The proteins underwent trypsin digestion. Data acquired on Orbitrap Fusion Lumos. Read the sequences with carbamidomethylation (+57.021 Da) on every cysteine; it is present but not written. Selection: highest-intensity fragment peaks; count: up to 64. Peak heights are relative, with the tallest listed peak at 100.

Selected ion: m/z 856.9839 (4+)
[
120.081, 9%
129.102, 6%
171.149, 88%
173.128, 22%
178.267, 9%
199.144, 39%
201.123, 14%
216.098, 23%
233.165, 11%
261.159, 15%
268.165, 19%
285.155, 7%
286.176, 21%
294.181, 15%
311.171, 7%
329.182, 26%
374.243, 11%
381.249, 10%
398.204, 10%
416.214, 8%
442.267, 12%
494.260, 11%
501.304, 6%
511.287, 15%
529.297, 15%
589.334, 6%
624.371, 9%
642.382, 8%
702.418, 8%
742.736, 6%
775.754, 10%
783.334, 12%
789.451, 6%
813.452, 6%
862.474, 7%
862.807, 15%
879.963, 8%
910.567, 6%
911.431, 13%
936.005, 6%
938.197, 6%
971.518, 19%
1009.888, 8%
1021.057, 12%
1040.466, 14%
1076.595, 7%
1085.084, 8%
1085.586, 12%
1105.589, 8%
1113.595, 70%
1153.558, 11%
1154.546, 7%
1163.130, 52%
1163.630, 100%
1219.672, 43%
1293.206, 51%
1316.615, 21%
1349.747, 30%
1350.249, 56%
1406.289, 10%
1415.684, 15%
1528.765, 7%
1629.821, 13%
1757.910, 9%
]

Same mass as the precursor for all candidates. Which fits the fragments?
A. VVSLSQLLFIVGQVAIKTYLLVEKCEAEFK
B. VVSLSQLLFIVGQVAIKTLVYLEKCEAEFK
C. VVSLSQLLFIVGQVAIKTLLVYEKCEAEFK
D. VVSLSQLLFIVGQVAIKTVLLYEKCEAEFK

Option B. How many b and y ions does each candidate match? 24 for A, 27 for B, 25 for C and 25 for D.

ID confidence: confident, 99%
Fragment annotation: 120.081 = immonium F, 129.102 = y1-H2O, 171.149 = a2, 173.128 = SL-CO internal, 199.144 = b2, 201.123 = SL internal, 216.098 = SQ internal, 233.165 = LF-CO internal, 261.159 = LF internal, 268.165 = b3-H2O, 285.155 = VGQ internal, 286.176 = b3, 294.181 = y2, 311.171 = LSQ-H2O internal, 329.182 = LSQ internal, 374.243 = LLF internal, 381.249 = b4-H2O, 416.214 = SLSQ internal, 442.267 = LSQL internal, 494.260 = y4, 742.736 = y19(3+), 775.754 = y20(3+), 783.334 = y6, 813.452 = y21(3+), 862.474 = y22(3+), 862.807 = y22(3+)+i, 911.431 = y7, 936.005 = y15(2+), 971.518 = y16(2+), 1021.057 = y17(2+), 1040.466 = y8, 1085.084 = y18(2+), 1085.586 = y18(2+)+i, 1113.595 = y19(2+), 1153.558 = y9, 1163.130 = y20(2+), 1163.630 = y20(2+)+i, 1219.672 = y21(2+), 1293.206 = y22(2+), 1316.615 = y10, 1349.747 = y23(2+), 1350.249 = y23(2+)+i, 1406.289 = y24(2+), 1415.684 = y11, 1528.765 = y12, 1629.821 = y13, 1757.910 = y14